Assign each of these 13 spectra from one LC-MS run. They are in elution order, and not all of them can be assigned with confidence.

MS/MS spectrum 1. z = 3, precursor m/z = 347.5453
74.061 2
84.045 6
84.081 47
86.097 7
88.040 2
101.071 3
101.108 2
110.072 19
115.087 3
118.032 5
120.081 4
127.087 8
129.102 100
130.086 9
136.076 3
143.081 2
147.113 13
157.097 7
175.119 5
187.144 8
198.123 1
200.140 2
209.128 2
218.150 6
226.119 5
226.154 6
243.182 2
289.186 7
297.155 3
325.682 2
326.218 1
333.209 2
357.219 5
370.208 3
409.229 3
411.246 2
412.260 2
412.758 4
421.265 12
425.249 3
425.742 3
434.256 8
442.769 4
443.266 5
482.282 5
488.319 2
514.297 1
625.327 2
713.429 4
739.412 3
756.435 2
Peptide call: [Carbamyl]-GVKPQAKAAK [99%]
Monoisotopic mass: 1039.6138 Da | Precursor error: +0.2 ppm | Source protein: Nucleolar and coiled-body phosphoprotein 1 (NOLC1, Q14978) | Location: 149-158 | Order not shown by the fragments: G1-V2, A6-K7
Peak identities:
- 74.061: y(1)++
- 84.045: imm. Q-NH3
- 84.081: imm. K-NH3
- 101.071: imm. Q
- 101.108: imm. K
- 129.102: y(1)-H2O
- 130.086: y(1)-NH3
- 147.113: y(1)
- 200.140: y(2)-H2O
- 218.150: y(2)
- 289.186: y(3)
- 357.219: y(7)++
- 421.265: y(8)++
- 425.249: b(4)
- 488.319: y(5)
- 713.429: y(7)

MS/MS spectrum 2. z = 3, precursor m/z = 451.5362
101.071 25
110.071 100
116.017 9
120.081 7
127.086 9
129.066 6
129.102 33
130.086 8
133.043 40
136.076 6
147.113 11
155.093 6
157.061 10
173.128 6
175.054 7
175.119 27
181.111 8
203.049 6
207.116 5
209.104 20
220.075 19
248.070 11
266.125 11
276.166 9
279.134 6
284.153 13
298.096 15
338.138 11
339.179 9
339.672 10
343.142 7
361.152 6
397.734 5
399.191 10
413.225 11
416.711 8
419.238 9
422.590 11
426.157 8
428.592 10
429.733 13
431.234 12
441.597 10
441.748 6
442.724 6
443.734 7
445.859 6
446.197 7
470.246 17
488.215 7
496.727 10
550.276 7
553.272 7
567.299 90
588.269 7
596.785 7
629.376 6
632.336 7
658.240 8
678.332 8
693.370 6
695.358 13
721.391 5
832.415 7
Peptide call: C[Carbamidomethyl]SLC[Carbamidomethyl]HQPGHTR [99%]
Monoisotopic mass: 1351.5874 Da | Precursor error: -0.4 ppm | Source protein: DNA topoisomerase 3-alpha (TOP3A, Q13472) | Location: 984-994 | Order not shown by the fragments: none
Peak identities:
- 101.071: imm. Q
- 110.071: imm. H
- 133.043: a(1)
- 175.119: y(1)
- 207.116: y(3)++
- 220.075: a(2)
- 248.070: b(2)
- 266.125: int(HQ)
- 276.166: y(2)
- 284.153: y(5)++
- 298.096: int(C[Carbamidomethyl]H)
- 339.179: y(6)-H2O++
- 339.672: y(6)-NH3++
- 343.142: b(3)-H2O
- 361.152: b(3)
- 413.225: y(3)
- 416.711: y(7)++
- 426.157: int(C[Carbamidomethyl]HQ)
- 445.859: precursor-NH3+++
- 446.197: precursor-NH3+++ isotope
- 470.246: y(4)
- 488.215: y(8)-NH3++
- 496.727: y(8)++
- 550.276: y(5)-NH3
- 553.272: y(9)++
- 567.299: y(5)
- 588.269: y(10)-NH3++
- 596.785: y(10)++
- 658.240: b(5)
- 678.332: y(6)-NH3
- 695.358: y(6)
- 832.415: y(7)

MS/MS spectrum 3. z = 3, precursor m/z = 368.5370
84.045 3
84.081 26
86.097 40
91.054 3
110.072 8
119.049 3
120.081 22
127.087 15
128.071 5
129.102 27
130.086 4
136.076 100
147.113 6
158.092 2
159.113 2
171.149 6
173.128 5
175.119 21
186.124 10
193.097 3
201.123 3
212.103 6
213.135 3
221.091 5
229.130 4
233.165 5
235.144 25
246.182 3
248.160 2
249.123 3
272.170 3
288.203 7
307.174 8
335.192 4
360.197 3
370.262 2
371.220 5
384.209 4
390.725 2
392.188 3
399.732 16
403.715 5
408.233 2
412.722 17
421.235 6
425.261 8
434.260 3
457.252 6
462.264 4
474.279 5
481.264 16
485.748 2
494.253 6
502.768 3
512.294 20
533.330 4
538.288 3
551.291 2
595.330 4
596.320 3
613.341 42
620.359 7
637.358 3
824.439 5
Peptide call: [Carbamyl]-VYGKTSHLR [99%]
Monoisotopic mass: 1102.5883 Da | Precursor error: +0.7 ppm | Order not shown by the fragments: none
Peak identities:
- 84.081: imm. K-NH3
- 86.097: imm. L/I
- 110.072: imm. H
- 136.076: imm. Y
- 158.092: y(1)-NH3
- 175.119: y(1)
- 186.124: int(GK)
- 193.097: int(YG-CO)
- 213.135: y(3)++
- 221.091: int(YG)
- 288.203: y(2)
- 307.174: y(5)++
- 371.220: y(6)++
- 390.725: y(7)-H2O++
- 399.732: y(7)++
- 408.233: y(3)-NH3
- 425.261: y(3)
- 481.264: y(8)++
- 512.294: y(4)
- 595.330: y(5)-H2O
- 596.320: y(5)-NH3
- 613.341: y(5)

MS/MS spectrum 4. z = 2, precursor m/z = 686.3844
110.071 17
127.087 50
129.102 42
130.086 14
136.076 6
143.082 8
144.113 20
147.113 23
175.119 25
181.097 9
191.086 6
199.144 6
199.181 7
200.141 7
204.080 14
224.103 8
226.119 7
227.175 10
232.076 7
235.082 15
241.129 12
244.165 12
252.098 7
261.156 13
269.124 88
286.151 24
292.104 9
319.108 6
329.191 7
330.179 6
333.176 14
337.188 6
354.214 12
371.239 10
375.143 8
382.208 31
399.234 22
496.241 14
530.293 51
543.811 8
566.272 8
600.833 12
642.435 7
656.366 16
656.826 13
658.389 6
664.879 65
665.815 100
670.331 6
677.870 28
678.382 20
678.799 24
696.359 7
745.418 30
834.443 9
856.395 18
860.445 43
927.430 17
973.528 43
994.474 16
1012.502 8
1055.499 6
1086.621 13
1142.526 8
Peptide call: [Carbamyl]-KNILDSKPTANK [95%]
Monoisotopic mass: 1370.7518 Da | Precursor error: +1.8 ppm | Source protein: Coronin-1C (CORO1C, Q9ULV4) | Location: 407-418 | Order not shown by the fragments: P8-A10
Peak identities:
- 129.102: y(1)-H2O
- 130.086: y(1)-NH3
- 144.113: a(1)
- 147.113: y(1)
- 199.181: int(IL-CO)
- 227.175: int(IL)
- 261.156: y(2)
- 269.124: b(2)-NH3
- 286.151: b(2)
- 371.239: a(3)
- 382.208: b(3)-NH3
- 399.234: b(3)
- 530.293: y(5)
- 543.811: y(10)++
- 600.833: y(11)++
- 658.389: y(6)
- 677.870: precursor-NH3++
- 745.418: y(7)
- 860.445: y(8)
- 973.528: y(9)
- 1086.621: y(10)

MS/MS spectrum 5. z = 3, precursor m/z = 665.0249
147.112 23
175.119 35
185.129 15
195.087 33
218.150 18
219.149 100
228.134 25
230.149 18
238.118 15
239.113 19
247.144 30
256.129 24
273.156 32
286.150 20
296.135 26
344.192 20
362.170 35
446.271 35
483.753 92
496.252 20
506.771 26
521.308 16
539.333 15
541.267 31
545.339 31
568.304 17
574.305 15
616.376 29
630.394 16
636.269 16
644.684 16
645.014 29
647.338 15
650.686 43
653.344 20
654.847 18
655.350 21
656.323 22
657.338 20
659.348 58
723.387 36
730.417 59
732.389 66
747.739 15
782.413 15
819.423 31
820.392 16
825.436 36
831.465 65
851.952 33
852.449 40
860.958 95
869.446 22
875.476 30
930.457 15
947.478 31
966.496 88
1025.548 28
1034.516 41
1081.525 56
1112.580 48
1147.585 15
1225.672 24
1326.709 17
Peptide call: [Carbamyl]-TKASVHTLSGHTNAVATVR [98%]
Monoisotopic mass: 1992.0501 Da | Precursor error: +1.4 ppm | Source protein: Pleiotropic regulator 1 (PLRG1, O43660) | Location: 319-337 | Order not shown by the fragments: T1-K2, S4-V5, S9-H11, A16-V18
Peak identities:
- 175.119: y(1)
- 195.087: int(GH)
- 239.113: int(HT)
- 256.129: b(2)-NH3
- 273.156: b(2)
- 296.135: int(GHT)
- 344.192: b(3)
- 446.271: y(4)
- 545.339: y(5)
- 574.305: y(17)+++
- 616.376: y(6)
- 654.847: y(13)-H2O++
- 655.350: y(13)-NH3++
- 659.348: precursor-NH3+++
- 723.387: y(14)-H2O++
- 730.417: y(7)
- 732.389: y(14)++
- 825.436: y(16)++
- 831.465: y(8)
- 851.952: y(17)-H2O++
- 852.449: y(17)-NH3++
- 860.958: y(17)++
- 1112.580: y(11)
- 1225.672: y(12)
- 1326.709: y(13)
Looks chimeric with: FVDPSQDHALAK (2+, m/z 664.34): y(1) 147.112, y(2) 218.150, b(2) 247.144, b(3) 362.170, y(5) 539.333, y(7) 782.413, y(8) 869.446, y(9) 966.496, y(10) 1081.525

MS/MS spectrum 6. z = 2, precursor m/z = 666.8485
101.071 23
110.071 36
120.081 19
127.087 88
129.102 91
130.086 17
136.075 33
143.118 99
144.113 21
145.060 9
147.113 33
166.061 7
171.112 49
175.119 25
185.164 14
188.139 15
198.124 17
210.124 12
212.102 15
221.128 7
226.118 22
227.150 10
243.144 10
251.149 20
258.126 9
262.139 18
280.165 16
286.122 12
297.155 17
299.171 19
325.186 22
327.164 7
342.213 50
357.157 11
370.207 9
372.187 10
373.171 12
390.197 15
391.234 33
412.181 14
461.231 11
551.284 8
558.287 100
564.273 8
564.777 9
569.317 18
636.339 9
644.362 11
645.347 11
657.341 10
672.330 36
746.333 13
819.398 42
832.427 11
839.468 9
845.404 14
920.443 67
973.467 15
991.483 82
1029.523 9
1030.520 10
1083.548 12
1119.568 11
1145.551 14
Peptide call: [Carbamyl]-AVKATFNPAQDK [95%]
Monoisotopic mass: 1331.6834 Da | Precursor error: -0.7 ppm | Source protein: Podocalyxin (PODXL, O00592) | Location: 383-394 | Order not shown by the fragments: A1-V2
Peak identities:
- 101.071: imm. Q
- 120.081: imm. F
- 129.102: y(1)-H2O
- 130.086: y(1)-NH3
- 147.113: y(1)
- 262.139: y(2)
- 297.155: int(PAQ)
- 325.186: b(3)-NH3
- 342.213: b(3)
- 372.187: y(3)-H2O
- 373.171: y(3)-NH3
- 390.197: y(3)
- 412.181: int(PAQD)
- 461.231: y(4)
- 551.284: y(10)-H2O++
- 558.287: y(5)
- 672.330: y(6)
- 819.398: y(7)
- 920.443: y(8)
- 973.467: y(9)-H2O
- 991.483: y(9)
- 1119.568: y(10)

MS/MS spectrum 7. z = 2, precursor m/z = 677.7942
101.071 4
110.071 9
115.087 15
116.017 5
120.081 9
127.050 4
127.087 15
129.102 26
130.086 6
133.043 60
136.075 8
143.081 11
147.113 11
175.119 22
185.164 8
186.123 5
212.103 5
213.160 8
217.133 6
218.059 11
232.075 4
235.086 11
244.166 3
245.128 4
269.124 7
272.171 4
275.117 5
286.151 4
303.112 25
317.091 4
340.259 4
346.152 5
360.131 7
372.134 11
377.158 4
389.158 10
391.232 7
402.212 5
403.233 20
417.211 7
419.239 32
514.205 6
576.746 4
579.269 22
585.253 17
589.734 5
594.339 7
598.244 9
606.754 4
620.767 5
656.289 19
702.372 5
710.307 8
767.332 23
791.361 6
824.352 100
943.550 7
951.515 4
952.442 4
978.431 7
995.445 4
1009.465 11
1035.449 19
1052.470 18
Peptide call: [Carbamyl]-AAC[Carbamidomethyl]GKGGMC[Carbamidomethyl]PFR [55%] / AAC[Carbamidomethyl]GK[Carbamyl]GGMC[Carbamidomethyl]PFR [40%]
Source protein: Cleavage and polyadenylation specificity factor subunit 4 (CPSF4, O95639) | Location: 47-58
Peak identities, taking the likeliest candidate:
- 120.081: imm. F
- 133.043: imm. C(cam)
- 175.119: y(1)
- 346.152: int(C[Carbamidomethyl]GK)
- 402.212: y(3)-NH3
- 419.239: y(3)
- 514.205: b(5)-NH3
- 579.269: y(4)
- 585.253: y(10)++
- 620.767: y(11)++
- 710.307: y(5)
- 767.332: y(6)
- 824.352: y(7)
- 952.442: y(8)
- 1009.465: y(9)

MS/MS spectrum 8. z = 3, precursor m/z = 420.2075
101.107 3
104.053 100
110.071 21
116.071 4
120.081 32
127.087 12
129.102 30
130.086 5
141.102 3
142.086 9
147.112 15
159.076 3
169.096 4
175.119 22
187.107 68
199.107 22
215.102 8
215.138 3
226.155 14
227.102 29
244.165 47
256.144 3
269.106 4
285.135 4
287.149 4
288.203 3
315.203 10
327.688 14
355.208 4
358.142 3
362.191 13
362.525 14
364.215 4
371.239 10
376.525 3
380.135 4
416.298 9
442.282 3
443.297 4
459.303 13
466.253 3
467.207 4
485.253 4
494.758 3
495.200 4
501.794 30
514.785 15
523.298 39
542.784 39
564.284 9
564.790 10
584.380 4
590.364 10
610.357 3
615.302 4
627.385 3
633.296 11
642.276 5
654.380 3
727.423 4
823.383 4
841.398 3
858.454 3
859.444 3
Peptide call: [Carbamyl]-MPEMHFKAPK [99%]
Monoisotopic mass: 1257.5998 Da | Precursor error: +0.7 ppm | Source protein: Neuroblast differentiation-associated protein AHNAK (AHNAK, Q09666) | Order not shown by the fragments: P2-M4
Peak identities:
- 101.107: imm. K
- 104.053: imm. M
- 110.071: imm. H
- 120.081: imm. F
- 129.102: y(1)-H2O
- 130.086: y(1)-NH3
- 147.112: y(1)
- 226.155: y(2)-H2O
- 244.165: y(2)
- 315.203: y(3)
- 358.142: int(PEM)
- 362.191: y(9)+++
- 362.525: y(9)+++ isotope
- 364.215: y(6)++
- 443.297: y(4)
- 485.253: y(8)-H2O++
- 495.200: int(PEMH)
- 542.784: y(9)++
- 590.364: y(5)
- 727.423: y(6)

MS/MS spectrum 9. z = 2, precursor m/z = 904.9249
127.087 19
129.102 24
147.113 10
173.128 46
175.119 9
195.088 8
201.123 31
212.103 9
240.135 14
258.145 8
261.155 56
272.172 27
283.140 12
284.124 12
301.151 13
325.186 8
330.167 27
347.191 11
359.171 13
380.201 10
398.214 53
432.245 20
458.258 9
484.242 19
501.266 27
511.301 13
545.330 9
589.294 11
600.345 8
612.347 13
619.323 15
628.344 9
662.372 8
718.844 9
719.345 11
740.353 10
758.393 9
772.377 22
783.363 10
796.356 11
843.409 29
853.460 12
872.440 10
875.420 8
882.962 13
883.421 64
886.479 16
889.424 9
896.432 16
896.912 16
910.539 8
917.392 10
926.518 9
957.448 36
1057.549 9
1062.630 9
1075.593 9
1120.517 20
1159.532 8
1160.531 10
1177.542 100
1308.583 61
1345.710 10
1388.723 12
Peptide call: [Carbamyl]-SLEKMGYNAC[Carbamidomethyl]TLHGGK [90%] / SLEK[Carbamyl]MGYNAC[Carbamidomethyl]TLHGGK [10%]
Monoisotopic mass: 1807.8345 Da | Precursor error: +0.4 ppm | Source protein: Probable ATP-dependent RNA helicase DDX23 (DDX23, Q9BUQ8) | Location: 683-698 | Order not shown by the fragments: S1-L2
Peak identities, taking the likeliest candidate:
- 129.102: y(1)-H2O
- 147.113: y(1)
- 195.088: int(HG)
- 240.135: int(EK-H2O)
- 258.145: int(EK)
- 261.155: y(3)
- 380.201: y(4)-H2O
- 398.214: y(4)
- 484.242: b(4)-NH3
- 501.266: b(4)
- 511.301: y(5)
- 612.347: y(6)
- 718.844: y(13)++
- 719.345: y(13)++ isotope
- 772.377: y(7)
- 783.363: y(14)++
- 843.409: y(8)
- 957.448: y(9)
- 1120.517: y(10)
- 1159.532: y(11)-H2O
- 1160.531: y(11)-H2O isotope
- 1177.542: y(11)
- 1308.583: y(12)

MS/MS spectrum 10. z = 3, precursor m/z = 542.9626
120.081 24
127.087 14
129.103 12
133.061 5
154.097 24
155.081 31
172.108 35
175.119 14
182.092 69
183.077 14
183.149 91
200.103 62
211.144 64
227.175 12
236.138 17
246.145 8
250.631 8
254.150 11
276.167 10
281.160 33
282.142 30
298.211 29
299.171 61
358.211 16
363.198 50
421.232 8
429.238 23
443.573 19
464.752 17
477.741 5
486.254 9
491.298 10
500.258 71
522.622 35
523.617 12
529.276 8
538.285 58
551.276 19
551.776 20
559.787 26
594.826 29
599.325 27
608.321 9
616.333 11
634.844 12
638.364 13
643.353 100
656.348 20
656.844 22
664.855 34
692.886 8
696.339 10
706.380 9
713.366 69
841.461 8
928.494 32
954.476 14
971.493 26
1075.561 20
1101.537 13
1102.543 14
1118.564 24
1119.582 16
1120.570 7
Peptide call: [Carbamyl]-QAVPLFSKNVHSTR [75%] / QAVPLFSK[Carbamyl]NVHSTR [25%]
Source protein: Apoptosis inhibitor 5 (API5, Q9BZZ5) | Location: 244-257
Peak identities, taking the likeliest candidate:
- 120.081: imm. F
- 175.119: y(1)
- 250.631: y(4)++
- 276.167: y(2)
- 358.211: int(PLF)
- 363.198: y(3)
- 421.232: y(7)++
- 429.238: y(11)+++
- 464.752: y(8)++
- 500.258: y(4)
- 529.276: y(9)-H2O++
- 538.285: y(9)++
- 594.826: y(10)++
- 599.325: y(5)
- 634.844: y(11)-NH3++
- 643.353: y(11)++
- 692.886: y(12)++
- 696.339: y(6)-NH3
- 713.366: y(6)
- 841.461: y(7)
- 928.494: y(8)
- 1075.561: y(9)

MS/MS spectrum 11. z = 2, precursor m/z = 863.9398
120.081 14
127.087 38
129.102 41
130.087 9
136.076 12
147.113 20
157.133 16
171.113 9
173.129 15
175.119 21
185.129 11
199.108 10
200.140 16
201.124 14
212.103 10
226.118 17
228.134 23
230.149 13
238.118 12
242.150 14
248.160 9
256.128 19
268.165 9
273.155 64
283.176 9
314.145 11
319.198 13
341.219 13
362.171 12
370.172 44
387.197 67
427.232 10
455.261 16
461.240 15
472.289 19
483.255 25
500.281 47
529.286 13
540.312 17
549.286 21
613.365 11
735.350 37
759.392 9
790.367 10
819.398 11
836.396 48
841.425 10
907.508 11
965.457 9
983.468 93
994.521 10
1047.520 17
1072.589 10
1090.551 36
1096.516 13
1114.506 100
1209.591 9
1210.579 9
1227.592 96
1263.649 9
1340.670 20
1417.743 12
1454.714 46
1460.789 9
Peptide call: [Carbamyl]-TKNILMFTGETEATK [98%]
Monoisotopic mass: 1725.8607 Da | Precursor error: +2.5 ppm | Source protein: RNA polymerase-associated protein CTR9 homolog (CTR9, Q6PD62) | Location: 885-899 | Order not shown by the fragments: T1-K2, G9-E10, T11-E12
Peak identities:
- 120.081: imm. F
- 129.102: y(1)-H2O
- 130.087: y(1)-NH3
- 147.113: y(1)
- 200.140: int(NI-CO)
- 228.134: int(NI)
- 230.149: y(2)-H2O
- 248.160: y(2)
- 256.128: b(2)-NH3
- 273.155: b(2)
- 319.198: y(3)
- 341.219: int(NIL)
- 370.172: b(3)-NH3
- 387.197: b(3)
- 472.289: a(4)
- 483.255: b(4)-NH3
- 500.281: b(4)
- 549.286: y(5)
- 613.365: b(5)
- 735.350: y(7)
- 836.396: y(8)
- 965.457: y(9)-H2O
- 983.468: y(9)
- 1114.506: y(10)
- 1227.592: y(11)
- 1340.670: y(12)
- 1454.714: y(13)

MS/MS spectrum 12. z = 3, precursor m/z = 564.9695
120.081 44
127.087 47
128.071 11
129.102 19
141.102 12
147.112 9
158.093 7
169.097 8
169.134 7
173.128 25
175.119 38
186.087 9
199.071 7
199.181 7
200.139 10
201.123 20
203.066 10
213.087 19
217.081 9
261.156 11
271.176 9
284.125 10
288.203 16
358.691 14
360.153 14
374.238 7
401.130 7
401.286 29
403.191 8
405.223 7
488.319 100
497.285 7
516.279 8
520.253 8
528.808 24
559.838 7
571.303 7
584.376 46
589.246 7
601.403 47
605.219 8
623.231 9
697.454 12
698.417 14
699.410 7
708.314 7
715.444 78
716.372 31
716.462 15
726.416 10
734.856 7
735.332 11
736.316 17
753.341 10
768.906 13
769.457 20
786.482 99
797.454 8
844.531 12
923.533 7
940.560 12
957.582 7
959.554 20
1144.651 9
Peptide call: [Carbamyl]-ISDSEGFKANLSLLR [85%] / ISDSEGFK[Carbamyl]ANLSLLR [15%]
Monoisotopic mass: 1691.8842 Da | Precursor error: +1.4 ppm | Source protein: Splicing factor, proline- and glutamine-rich (SFPQ, P23246) | Location: 272-286 | Order not shown by the fragments: S2-E5, G6-K8
Peak identities, taking the likeliest candidate:
- 120.081: imm. F
- 129.102: a(1)
- 158.093: y(1)-NH3
- 173.128: int(LS-CO)
- 175.119: y(1)
- 186.087: int(AN)
- 199.071: int(SE-H2O)
- 200.139: int(KA)
- 201.123: int(LS)
- 203.066: int(SD)
- 217.081: int(SE)
- 271.176: y(2)-NH3
- 288.203: y(2)
- 401.286: y(3)
- 488.319: y(4)
- 559.838: y(10)++
- 584.376: y(5)-NH3
- 601.403: y(5)
- 698.417: y(6)-NH3
- 715.444: y(6)
- 768.906: y(14)++
- 769.457: y(7)-NH3
- 786.482: y(7)

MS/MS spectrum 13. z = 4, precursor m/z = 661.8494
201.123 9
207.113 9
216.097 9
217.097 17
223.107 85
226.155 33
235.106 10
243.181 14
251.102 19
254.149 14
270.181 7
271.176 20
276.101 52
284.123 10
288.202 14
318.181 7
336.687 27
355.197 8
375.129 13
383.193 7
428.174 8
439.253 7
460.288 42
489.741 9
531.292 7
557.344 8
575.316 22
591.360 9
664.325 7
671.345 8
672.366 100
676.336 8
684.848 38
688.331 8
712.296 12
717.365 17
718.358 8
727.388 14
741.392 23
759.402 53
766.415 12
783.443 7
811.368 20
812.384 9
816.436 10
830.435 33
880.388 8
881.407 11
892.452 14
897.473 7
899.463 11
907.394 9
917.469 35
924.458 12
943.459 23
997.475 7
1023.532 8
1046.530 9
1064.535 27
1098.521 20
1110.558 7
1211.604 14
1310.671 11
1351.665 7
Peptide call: [Carbamyl]-KVTSVVFHPSQDLVFSASPDATIR [90%]
Monoisotopic mass: 2643.3657 Da | Precursor error: +1.1 ppm | Source protein: Pre-mRNA-processing factor 19 (PRPF19, Q9UMS4) | Location: 266-289 | Order not shown by the fragments: K1-V2, T3-D12, A21-T22, I23-R24
Peak identities:
- 201.123: int(VT)
- 207.113: int(FS-CO)
- 216.097: int(SQ)
- 217.097: int(FS-H2O)
- 235.106: int(FS)
- 243.181: a(2)
- 254.149: b(2)-NH3
- 271.176: b(2)
- 284.123: int(PDA)
- 288.202: y(2)
- 336.687: y(6)++
- 355.197: b(3)-NH3
- 428.174: int(PSQD)
- 460.288: y(4)
- 575.316: y(5)
- 672.366: y(6)
- 676.336: b(12)-NH3++
- 684.848: b(12)++
- 741.392: b(13)++
- 759.402: y(7)
- 830.435: y(8)
- 899.463: y(9)-H2O
- 917.469: y(9)
- 1046.530: y(10)-H2O
- 1064.535: y(10)
- 1351.665: b(12)-NH3

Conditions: Organism: Homo sapiens. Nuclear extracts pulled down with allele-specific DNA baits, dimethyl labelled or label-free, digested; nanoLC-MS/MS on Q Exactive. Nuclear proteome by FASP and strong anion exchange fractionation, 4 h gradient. Sample details: strain: LoVo. Cleaved with trypsin. For these spectra the fragmentation method was HCD.